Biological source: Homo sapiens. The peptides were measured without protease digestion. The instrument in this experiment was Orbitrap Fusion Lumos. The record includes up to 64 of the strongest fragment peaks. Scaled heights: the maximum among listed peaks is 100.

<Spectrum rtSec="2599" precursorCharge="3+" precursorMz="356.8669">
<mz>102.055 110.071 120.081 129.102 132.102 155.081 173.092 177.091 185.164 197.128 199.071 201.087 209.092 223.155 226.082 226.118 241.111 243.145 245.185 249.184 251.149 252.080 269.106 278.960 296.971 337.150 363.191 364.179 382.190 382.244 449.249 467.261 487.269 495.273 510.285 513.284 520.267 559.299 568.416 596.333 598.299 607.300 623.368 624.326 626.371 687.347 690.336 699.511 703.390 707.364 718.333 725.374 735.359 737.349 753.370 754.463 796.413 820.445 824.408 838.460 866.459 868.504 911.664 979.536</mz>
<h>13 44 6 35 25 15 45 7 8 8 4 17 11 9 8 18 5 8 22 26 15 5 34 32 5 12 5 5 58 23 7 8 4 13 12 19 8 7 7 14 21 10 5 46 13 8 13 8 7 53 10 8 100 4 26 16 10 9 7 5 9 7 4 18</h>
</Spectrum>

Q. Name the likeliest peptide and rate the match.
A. AENKLMHIL - near certain

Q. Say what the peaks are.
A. 132.102 (y1 +L) | 245.185 (y2 +I) | 382.244 (y3 +H) | 513.284 (y4 +M) | 626.371 (y5 +L) | 754.463 (y6 +K) | 868.504 (y7 +N) | 201.087 (b2 +AE) | 687.347 (b6) | 824.408 (b7 +H) | 495.273 (y4-H2O) | 979.536 (y8-H2O) | 173.092 (a2) | 796.413 (a7) | 382.190 (internal LMH) | 487.269 (internal NKLM) | 510.285 (internal KLMH) | 102.055 (imm E) | 110.071 (imm H)

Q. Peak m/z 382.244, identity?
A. m/z 382.244: y3, the last 3 residues (HIL), charge 1+.

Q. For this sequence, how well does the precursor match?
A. m/z calculated: 356.8672. Resulting error: -0.8 ppm.